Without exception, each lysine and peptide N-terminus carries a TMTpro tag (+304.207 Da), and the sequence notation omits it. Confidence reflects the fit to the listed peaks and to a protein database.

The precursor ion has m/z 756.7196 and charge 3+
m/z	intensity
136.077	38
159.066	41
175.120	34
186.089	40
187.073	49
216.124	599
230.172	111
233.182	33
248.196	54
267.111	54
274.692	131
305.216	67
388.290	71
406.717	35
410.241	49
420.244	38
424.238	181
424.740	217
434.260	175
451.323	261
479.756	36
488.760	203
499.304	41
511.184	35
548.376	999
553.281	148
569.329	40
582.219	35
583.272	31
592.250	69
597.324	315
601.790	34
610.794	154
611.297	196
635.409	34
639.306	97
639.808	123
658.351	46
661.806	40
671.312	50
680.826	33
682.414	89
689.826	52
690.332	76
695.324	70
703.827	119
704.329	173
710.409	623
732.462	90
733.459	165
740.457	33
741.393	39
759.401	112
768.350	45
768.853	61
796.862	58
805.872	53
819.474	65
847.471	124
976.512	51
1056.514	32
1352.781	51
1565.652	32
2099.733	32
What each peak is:
  451.323 y1
  548.376 y2
  274.692 y2(2+)
  733.459 y4
  434.260 b1
  597.324 b2
  710.409 b3
  847.471 b4
  424.238 b4(2+)
  976.512 b5
  488.760 b5(2+)
  553.281 b6(2+)
  610.794 b7(2+)
  639.306 b8(2+)
  703.827 b9(2+)
  768.350 b10(2+)
  796.862 b11(2+)
  479.756 b5-H2O(2+)
  601.790 b7-H2O(2+)
  569.329 a2
  682.414 a3
  819.474 a4
  186.089 int(GQ)
  187.073 int(GE)
  267.111 int(HE)
  511.184 int(HEED)
  136.077 imm. Y
  305.216 whole tag
  611.297 b7(2+) isotope
  639.808 b8(2+) isotope
  704.329 b9(2+) isotope
  768.853 b10(2+) isotope
Peptide: EYLHEEDGEEGQPK
Match confidence: 99%
Runners-up: none
PTMs: only the fixed ones
Elemental formula: C86[13C]14H152N20[15N]4O35
Theoretical neutral mass: 2267.1203 Da
Mass error: +7.3 ppm
Backbone bonds with an ion: 13 of 13
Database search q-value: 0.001
Order not fixed by the main ion series: none

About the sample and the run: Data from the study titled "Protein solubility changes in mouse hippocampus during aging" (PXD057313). The sample comes from Mus musculus. Sample conditions: run type: fraction series; material: hippocampus; fraction: 14. Peptides were produced with trypsin as the protease. Peptides were fragmented with HCD and the spectra were recorded on Orbitrap Exploris 480.